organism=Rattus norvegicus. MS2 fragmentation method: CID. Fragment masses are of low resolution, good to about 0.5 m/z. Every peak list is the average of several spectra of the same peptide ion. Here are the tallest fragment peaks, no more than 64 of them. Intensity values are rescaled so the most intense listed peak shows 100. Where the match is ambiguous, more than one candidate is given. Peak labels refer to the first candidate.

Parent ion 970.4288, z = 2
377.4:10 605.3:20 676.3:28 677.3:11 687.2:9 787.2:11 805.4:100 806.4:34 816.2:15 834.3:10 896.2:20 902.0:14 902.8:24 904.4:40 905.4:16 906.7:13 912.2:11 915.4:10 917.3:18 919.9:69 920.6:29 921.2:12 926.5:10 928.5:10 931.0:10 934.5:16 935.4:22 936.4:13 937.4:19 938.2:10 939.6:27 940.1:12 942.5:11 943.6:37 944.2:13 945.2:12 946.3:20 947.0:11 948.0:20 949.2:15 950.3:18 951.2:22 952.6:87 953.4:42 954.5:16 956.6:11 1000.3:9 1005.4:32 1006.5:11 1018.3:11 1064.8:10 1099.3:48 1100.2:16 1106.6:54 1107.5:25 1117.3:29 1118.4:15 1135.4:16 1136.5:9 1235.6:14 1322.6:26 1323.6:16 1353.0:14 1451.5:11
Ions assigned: y5 = 605.3, y6 = 676.3, y7 = 805.4, y8 = 904.4, y9 = 1005.4, y10 = 1106.6, y11 = 1235.6, y12 = 1322.6, b7 = 834.3, b8 = 935.4, b10 = 1135.4, b6-H2O = 687.2, b7-H2O = 816.2, b8-H2O = 917.3, b9-H2O = 1018.3, y6+i = 677.3, y7+i = 806.4, y8+i = 905.4, b8+i = 936.4, y9+i = 1006.5, y10+i = 1107.5, b10+i = 1136.5, y12+i = 1323.6
Proposed peptide: ETEEESETTVEADLTEK
How sure: very high
Chemical formula: C78H126N18O39 | Calculated monoisotopic mass: 1938.8430 Da | Intensity explained: 40% | Order taken from the database: E1-E5, D13-K17